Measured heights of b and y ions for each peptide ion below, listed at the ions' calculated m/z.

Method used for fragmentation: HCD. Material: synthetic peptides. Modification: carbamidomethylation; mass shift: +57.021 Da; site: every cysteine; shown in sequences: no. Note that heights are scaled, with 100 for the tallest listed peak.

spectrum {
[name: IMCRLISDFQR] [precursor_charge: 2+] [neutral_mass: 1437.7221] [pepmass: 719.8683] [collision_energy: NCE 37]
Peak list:
* pico 175.119 intens. 59 "y1"
* pico 245.132 intens. 8 "b2"
* pico 303.178 intens. 5 "y2"
* pico 405.162 intens. 5 "b3"
* pico 450.246 intens. 100 "y3"
* pico 495.249 intens. 3 "b8^2"
* pico 517.791 intens. 4 "y8^2"
* pico 561.264 intens. 19 "b4"
* pico 565.273 intens. 8 "y4"
* pico 597.806 intens. 6 "y9^2"
* pico 652.305 intens. 32 "y5"
* pico 663.326 intens. 5 "y10^2"
* pico 674.348 intens. 17 "b5"
* pico 765.389 intens. 28 "y6"
* pico 787.432 intens. 8 "b6"
* pico 874.464 intens. 5 "b7"
* pico 878.473 intens. 35 "y7"
* pico 989.491 intens. 100 "b8"
* pico 1136.559 intens. 9 "b9"
* pico 1264.618 intens. 6 "b10"
}

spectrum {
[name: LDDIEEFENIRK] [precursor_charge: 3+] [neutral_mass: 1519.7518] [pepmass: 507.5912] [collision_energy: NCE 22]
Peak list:
* pico 229.118 intens. 38 "b2"
* pico 265.674 intens. 1 "y4^2"
* pico 344.145 intens. 11 "b3"
* pico 403.730 intens. 4 "y6^2"
* pico 457.229 intens. 2 "b4"
* pico 468.251 intens. 5 "y7^2"
* pico 530.341 intens. 2 "y4"
* pico 532.772 intens. 29 "y8^2"
* pico 589.314 intens. 16 "y9^2"
* pico 646.828 intens. 100 "y10^2"
* pico 659.383 intens. 2 "y5"
* pico 704.341 intens. 91 "y11^2"
* pico 806.452 intens. 1 "y6"
}

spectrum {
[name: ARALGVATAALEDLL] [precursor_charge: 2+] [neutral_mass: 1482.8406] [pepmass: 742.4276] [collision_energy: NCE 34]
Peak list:
* pico 132.102 intens. 4 "y1"
* pico 228.146 intens. 2 "b2"
* pico 245.186 intens. 17 "y2"
* pico 299.183 intens. 2 "b3"
* pico 360.213 intens. 1 "y3"
* pico 370.724 intens. 13 "b8^2"
* pico 406.243 intens. 30 "b9^2"
* pico 412.267 intens. 6 "b4"
* pico 441.761 intens. 30 "b10^2"
* pico 469.288 intens. 4 "b5"
* pico 498.303 intens. 7 "b11^2"
* pico 562.825 intens. 1 "b12^2"
* pico 568.357 intens. 21 "b6"
* pico 620.338 intens. 1 "b13^2"
* pico 639.394 intens. 18 "b7"
* pico 740.441 intens. 19 "b8"
* pico 811.478 intens. 42 "b9"
* pico 882.516 intens. 100 "b10"
* pico 995.600 intens. 27 "b11"
* pico 1124.642 intens. 18 "b12"
* pico 1239.669 intens. 85 "b13"
* pico 1352.753 intens. 3 "b14"
}

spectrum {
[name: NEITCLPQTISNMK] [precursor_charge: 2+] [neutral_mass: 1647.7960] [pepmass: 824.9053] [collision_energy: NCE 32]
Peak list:
* pico 147.113 intens. 29 "y1"
* pico 244.093 intens. 100 "b2"
* pico 278.153 intens. 23 "y2"
* pico 357.177 intens. 46 "b3"
* pico 392.196 intens. 5 "y3"
* pico 458.225 intens. 8 "b4"
* pico 479.228 intens. 31 "y4"
* pico 592.312 intens. 9 "y5"
* pico 693.360 intens. 20 "y6"
* pico 821.419 intens. 7 "y7"
* pico 918.471 intens. 99 "y8"
* pico 1031.555 intens. 13 "y9"
* pico 1191.586 intens. 16 "y10"
* pico 1292.634 intens. 35 "y11"
* pico 1405.718 intens. 5 "y12"
}

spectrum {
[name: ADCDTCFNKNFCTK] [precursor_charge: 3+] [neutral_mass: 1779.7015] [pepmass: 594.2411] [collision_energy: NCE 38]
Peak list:
* pico 147.113 intens. 77 "y1"
* pico 187.071 intens. 88 "b2"
* pico 248.160 intens. 83 "y2"
* pico 347.102 intens. 13 "b3"
* pico 408.191 intens. 94 "y3"
* pico 456.224 intens. 16 "y7^2"
* pico 529.758 intens. 13 "y8^2"
* pico 555.260 intens. 78 "y4"
* pico 609.773 intens. 52 "y9^2"
* pico 660.297 intens. 51 "y10^2"
* pico 669.302 intens. 100 "y5"
* pico 717.811 intens. 31 "y11^2"
* pico 797.397 intens. 58 "y6"
* pico 797.826 intens. 22 "y12^2"
* pico 855.339 intens. 12 "y13^2"
* pico 911.440 intens. 62 "y7"
* pico 1058.509 intens. 55 "y8"
* pico 1218.539 intens. 21 "y9"
* pico 1319.587 intens. 9 "y10"
}

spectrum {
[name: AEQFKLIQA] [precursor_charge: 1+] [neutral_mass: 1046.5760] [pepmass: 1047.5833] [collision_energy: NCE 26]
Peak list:
* pico 201.087 intens. 3 "b2"
* pico 329.146 intens. 34 "b3"
* pico 476.214 intens. 23 "b4"
* pico 572.377 intens. 13 "y5"
* pico 604.309 intens. 20 "b5"
* pico 717.393 intens. 99 "b6"
* pico 719.445 intens. 8 "y6"
* pico 830.477 intens. 100 "b7"
* pico 847.504 intens. 6 "y7"
* pico 958.536 intens. 31 "b8"
}

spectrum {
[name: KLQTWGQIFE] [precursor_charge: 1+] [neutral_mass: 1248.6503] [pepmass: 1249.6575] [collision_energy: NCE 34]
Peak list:
* pico 148.060 intens. 4 "y1"
* pico 242.186 intens. 12 "b2"
* pico 295.129 intens. 12 "y2"
* pico 370.245 intens. 47 "b3"
* pico 408.213 intens. 7 "y3"
* pico 471.293 intens. 35 "b4"
* pico 536.271 intens. 4 "y4"
* pico 657.372 intens. 66 "b5"
* pico 714.393 intens. 38 "b6"
* pico 779.372 intens. 9 "y6"
* pico 842.452 intens. 100 "b7"
* pico 880.420 intens. 7 "y7"
* pico 955.536 intens. 76 "b8"
* pico 1102.604 intens. 32 "b9"
}

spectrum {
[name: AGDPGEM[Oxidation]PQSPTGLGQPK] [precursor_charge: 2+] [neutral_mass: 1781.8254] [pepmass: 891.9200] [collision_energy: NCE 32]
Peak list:
* pico 147.113 intens. 6 "y1"
* pico 244.093 intens. 5 "b3"
* pico 244.166 intens. 47 "y2"
* pico 341.146 intens. 3 "b4"
* pico 372.224 intens. 2 "y3"
* pico 398.167 intens. 5 "b5"
* pico 429.246 intens. 16 "y4"
* pico 527.210 intens. 21 "b6"
* pico 542.330 intens. 3 "y5"
* pico 555.301 intens. 6 "y11^2"
* pico 599.351 intens. 8 "y6"
* pico 628.819 intens. 5 "y12^2"
* pico 674.245 intens. 43 "b7"
* pico 700.399 intens. 2 "y7"
* pico 770.377 intens. 80 "y15^2"
* pico 797.452 intens. 33 "y8"
* pico 827.891 intens. 2 "y16^2"
* pico 884.484 intens. 26 "y9"
* pico 899.356 intens. 3 "b9"
* pico 986.388 intens. 4 "b10"
* pico 1012.542 intens. 4 "y10"
* pico 1109.595 intens. 100 "y11"
* pico 1256.630 intens. 12 "y12"
* pico 1442.694 intens. 5 "y14"
* pico 1539.747 intens. 2 "y15"
}

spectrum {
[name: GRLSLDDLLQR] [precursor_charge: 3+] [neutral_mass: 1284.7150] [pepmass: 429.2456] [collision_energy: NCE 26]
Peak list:
* pico 175.119 intens. 10 "y1"
* pico 208.634 intens. 7 "y3^2"
* pico 214.130 intens. 2 "b2"
* pico 264.169 intens. 2 "b5^2"
* pico 265.176 intens. 4 "y4^2"
* pico 303.178 intens. 49 "y2"
* pico 321.682 intens. 4 "b6^2"
* pico 327.214 intens. 2 "b3"
* pico 379.196 intens. 8 "b7^2"
* pico 414.246 intens. 13 "b4"
* pico 416.262 intens. 100 "y3"
* pico 435.738 intens. 3 "b8^2"
* pico 527.330 intens. 18 "b5"
* pico 529.346 intens. 19 "y4"
* pico 642.357 intens. 19 "b6"
* pico 644.373 intens. 23 "y5"
* pico 757.384 intens. 84 "b7"
* pico 759.400 intens. 16 "y6"
* pico 870.468 intens. 25 "b8"
* pico 872.484 intens. 1 "y7"
* pico 983.552 intens. 1 "b9"
}

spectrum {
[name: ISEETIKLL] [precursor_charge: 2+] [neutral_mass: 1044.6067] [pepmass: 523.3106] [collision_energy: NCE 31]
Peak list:
* pico 132.102 intens. 44 "y1"
* pico 201.123 intens. 56 "b2"
* pico 245.186 intens. 29 "y2"
* pico 373.281 intens. 63 "y3"
* pico 459.209 intens. 10 "b4"
* pico 486.365 intens. 15 "y4"
* pico 560.256 intens. 20 "b5"
* pico 587.413 intens. 20 "y5"
* pico 716.455 intens. 35 "y6"
* pico 801.435 intens. 61 "b7"
* pico 845.498 intens. 40 "y7"
* pico 914.519 intens. 29 "b8"
* pico 932.530 intens. 100 "y8"
}

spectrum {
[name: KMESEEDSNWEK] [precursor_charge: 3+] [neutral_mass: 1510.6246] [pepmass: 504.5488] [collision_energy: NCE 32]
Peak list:
* pico 147.113 intens. 67 "y1"
* pico 260.143 intens. 18 "b2"
* pico 276.155 intens. 37 "y2"
* pico 389.185 intens. 52 "b3"
* pico 462.235 intens. 64 "y3"
* pico 476.217 intens. 49 "b4"
* pico 576.278 intens. 51 "y4"
* pico 605.260 intens. 84 "b5"
* pico 663.310 intens. 90 "y5"
* pico 734.303 intens. 28 "b6"
* pico 778.337 intens. 100 "y6"
* pico 849.329 intens. 26 "b7"
* pico 907.379 intens. 26 "y7"
* pico 1050.404 intens. 6 "b9"
}

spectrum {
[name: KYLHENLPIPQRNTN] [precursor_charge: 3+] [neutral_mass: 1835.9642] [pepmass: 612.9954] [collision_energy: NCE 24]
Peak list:
* pico 133.061 intens. 7 "y1"
* pico 365.186 intens. 54 "y6^2"
* pico 393.201 intens. 5 "b6^2"
* pico 449.743 intens. 30 "b7^2"
* pico 470.254 intens. 12 "y8^2"
* pico 498.269 intens. 73 "b8^2"
* pico 542.309 intens. 2 "b4"
* pico 554.811 intens. 61 "b9^2"
* pico 632.311 intens. 4 "y5"
* pico 729.364 intens. 100 "y6"
* pico 785.394 intens. 4 "b6"
* pico 842.448 intens. 4 "y7"
* pico 852.963 intens. 4 "b14^2"
* pico 854.942 intens. 4 "y14^2"
* pico 898.478 intens. 18 "b7"
* pico 939.501 intens. 14 "y8"
* pico 1108.615 intens. 11 "b9"
}